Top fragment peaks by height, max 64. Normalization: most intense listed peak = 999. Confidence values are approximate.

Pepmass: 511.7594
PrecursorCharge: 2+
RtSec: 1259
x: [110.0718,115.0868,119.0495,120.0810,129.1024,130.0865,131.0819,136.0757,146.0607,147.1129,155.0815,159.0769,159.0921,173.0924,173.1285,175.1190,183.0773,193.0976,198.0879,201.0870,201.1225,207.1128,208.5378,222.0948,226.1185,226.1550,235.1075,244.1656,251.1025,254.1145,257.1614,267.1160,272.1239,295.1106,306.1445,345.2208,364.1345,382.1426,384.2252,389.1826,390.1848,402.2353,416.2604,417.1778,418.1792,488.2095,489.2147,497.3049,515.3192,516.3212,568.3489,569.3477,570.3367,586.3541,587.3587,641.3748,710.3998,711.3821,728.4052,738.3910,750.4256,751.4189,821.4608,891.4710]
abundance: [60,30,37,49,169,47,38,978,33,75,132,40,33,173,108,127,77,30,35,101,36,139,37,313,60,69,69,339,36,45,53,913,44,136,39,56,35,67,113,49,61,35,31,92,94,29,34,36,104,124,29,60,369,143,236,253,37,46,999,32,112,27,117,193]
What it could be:
* MYSAGPAGIR (firm)
Mass error: +2.7 ppm
Intensity explained: 55%
Bonds covered: 8 of 9
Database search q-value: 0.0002
Precursor neutral mass: 1021.504 Da
Order taken from the database: G8-I9
Fragment ions:
131.0819,internal SA-CO
136.0757,imm(Y)
155.0815,internal GP
159.0769,internal SA
175.1190,y1
226.1185,internal AGP
251.1025,internal YS
257.1614,y5++
267.1160,a2
295.1106,b2
345.2208,y3
364.1345,b3-H2O
382.1426,b3
416.2604,y4
570.3367,y6
641.3748,y7
710.3998,y8-H2O
711.3821,y8-NH3
728.4052,y8
891.4710,y9

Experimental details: enzyme=trypsin. MS/MS on Q Exactive, fragmentation by HCD.